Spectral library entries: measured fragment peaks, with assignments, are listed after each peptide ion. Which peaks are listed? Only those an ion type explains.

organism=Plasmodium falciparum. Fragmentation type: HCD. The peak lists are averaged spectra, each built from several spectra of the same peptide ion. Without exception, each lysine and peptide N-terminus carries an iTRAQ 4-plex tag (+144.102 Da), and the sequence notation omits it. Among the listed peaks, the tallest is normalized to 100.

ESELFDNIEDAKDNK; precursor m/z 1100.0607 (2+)
```text
MZ: 490.227, i: 100.0, annotation: b3
MZ: 405.259, i: 76.1, annotation: y2
MZ: 603.311, i: 66.4, annotation: b4
MZ: 863.522, i: 50.4, annotation: y5
MZ: 291.216, i: 47.8, annotation: y1
MZ: 865.406, i: 47.3, annotation: b6
MZ: 1091.563, i: 44.5, annotation: precursor-H2O 2+ isotope
MZ: 1092.052, i: 37.1, annotation: precursor-H2O 2+ 2nd isotope
MZ: 274.152, i: 31.7, annotation: b1
MZ: 145.109, i: 24.3, annotation: whole tag
MZ: 1107.587, i: 23.9, annotation: y7
MZ: 979.452, i: 21.7, annotation: b7
MZ: 1334.711, i: 19.0, annotation: y9
MZ: 1091.059, i: 18.8, annotation: precursor-H2O 2+
MZ: 750.381, i: 18.6, annotation: b5
MZ: 575.319, i: 18.4, annotation: a4
MZ: 978.550, i: 18.2, annotation: y6
MZ: 792.485, i: 17.7, annotation: y4
MZ: 361.185, i: 17.4, annotation: b2
MZ: 246.160, i: 16.6, annotation: a1
MZ: 462.235, i: 13.9, annotation: a3
```
Certainty: firm

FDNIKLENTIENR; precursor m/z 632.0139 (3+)
```text
MZ: 289.161, i: 100.0, annotation: y2
MZ: 453.767, i: 72.4, annotation: b5 2+
MZ: 145.108, i: 67.4, annotation: whole tag
MZ: 175.118, i: 61.0, annotation: y1
MZ: 521.247, i: 42.1, annotation: b3
MZ: 272.134, i: 40.0, annotation: y2-NH3
MZ: 407.203, i: 38.4, annotation: b2
MZ: 746.377, i: 34.1, annotation: y6
MZ: 988.504, i: 31.1, annotation: y8
MZ: 574.831, i: 25.4, annotation: b7 2+
MZ: 744.418, i: 24.9, annotation: y11 2+
MZ: 626.340, i: 21.2, annotation: precursor-NH3 3+
MZ: 634.331, i: 19.4, annotation: b4
MZ: 510.310, i: 19.1, annotation: b6 2+
MZ: 418.203, i: 17.2, annotation: y3
MZ: 292.177, i: 17.0, annotation: b1
MZ: 531.288, i: 16.6, annotation: y4
MZ: 673.872, i: 15.3, annotation: b9-H2O 2+ isotope
MZ: 673.370, i: 15.0, annotation: b9-H2O 2+
MZ: 801.931, i: 14.9, annotation: y12 2+
MZ: 682.378, i: 14.6, annotation: b9 2+
MZ: 500.331, i: 13.4, annotation: internal-NIK
MZ: 606.337, i: 12.1, annotation: a4
MZ: 615.359, i: 10.7, annotation: internal-DNIK
MZ: 687.899, i: 10.6, annotation: y10 2+ isotope
MZ: 687.397, i: 10.4, annotation: y10 2+
MZ: 729.353, i: 10.2, annotation: y6-NH3
MZ: 626.011, i: 10.1, annotation: precursor-H2O 3+
MZ: 493.252, i: 9.2, annotation: a3
```
Certainty: firm

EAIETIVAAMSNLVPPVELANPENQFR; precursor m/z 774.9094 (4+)
```text
MZ: 755.887, i: 100.0, annotation: y13 2+
MZ: 790.385, i: 97.0, annotation: y6
MZ: 423.224, i: 56.2, annotation: internal-PPVE
MZ: 801.450, i: 52.9, annotation: b6
MZ: 688.365, i: 40.9, annotation: b5
MZ: 904.428, i: 39.6, annotation: y7
MZ: 900.518, i: 34.2, annotation: b7
MZ: 783.439, i: 31.1, annotation: b6-H2O
MZ: 670.355, i: 26.6, annotation: b5-H2O
MZ: 975.465, i: 26.1, annotation: y8
MZ: 971.556, i: 25.3, annotation: b8
MZ: 184.074, i: 24.1, annotation: internal-SN-H2O
MZ: 1042.593, i: 23.4, annotation: b9
MZ: 587.317, i: 21.5, annotation: b4
MZ: 294.181, i: 19.8, annotation: internal-VPP
MZ: 607.347, i: 19.6, annotation: internal-PPVELA
MZ: 536.308, i: 18.7, annotation: internal-PPVEL
MZ: 564.290, i: 17.3, annotation: y4
MZ: 395.697, i: 16.8, annotation: y6 2+
MZ: 202.083, i: 13.8, annotation: internal-SN
MZ: 315.167, i: 13.7, annotation: internal-SNL
MZ: 326.171, i: 13.5, annotation: internal-PVE
MZ: 197.129, i: 13.2, annotation: internal-VP
MZ: 1510.768, i: 12.0, annotation: y13
MZ: 169.134, i: 11.3, annotation: internal-VP-CO
MZ: 1088.551, i: 10.8, annotation: y9
MZ: 175.119, i: 10.6, annotation: y1
```
Certainty: firm